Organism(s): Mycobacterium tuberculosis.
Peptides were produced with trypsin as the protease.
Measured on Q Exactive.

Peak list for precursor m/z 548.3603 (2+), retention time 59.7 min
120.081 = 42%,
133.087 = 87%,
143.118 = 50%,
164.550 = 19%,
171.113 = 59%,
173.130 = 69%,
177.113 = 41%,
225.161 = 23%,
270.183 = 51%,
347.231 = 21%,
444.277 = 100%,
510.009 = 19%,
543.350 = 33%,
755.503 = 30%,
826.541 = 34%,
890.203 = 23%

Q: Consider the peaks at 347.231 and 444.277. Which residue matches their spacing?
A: Gap: 97.046 | Match: proline (P) | Residue mass: 97.053

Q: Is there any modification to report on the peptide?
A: None to report.

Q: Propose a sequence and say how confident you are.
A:
1) GLVALVVPSLK | 99%

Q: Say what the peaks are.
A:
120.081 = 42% ?,
133.087 = 87% ?,
143.118 = 50% a2,
164.550 = 19% ?,
171.113 = 59% b2,
173.130 = 69% ?,
177.113 = 41% ?,
225.161 = 23% ?,
270.183 = 51% b3,
347.231 = 21% y3,
444.277 = 100% y4,
510.009 = 19% ?,
543.350 = 33% y5,
755.503 = 30% y7,
826.541 = 34% y8,
890.203 = 23% ?

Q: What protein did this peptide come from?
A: Epoxide hydrolase EphG (ephG, O33283), residues 136 to 146.

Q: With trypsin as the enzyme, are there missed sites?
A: Count: 0.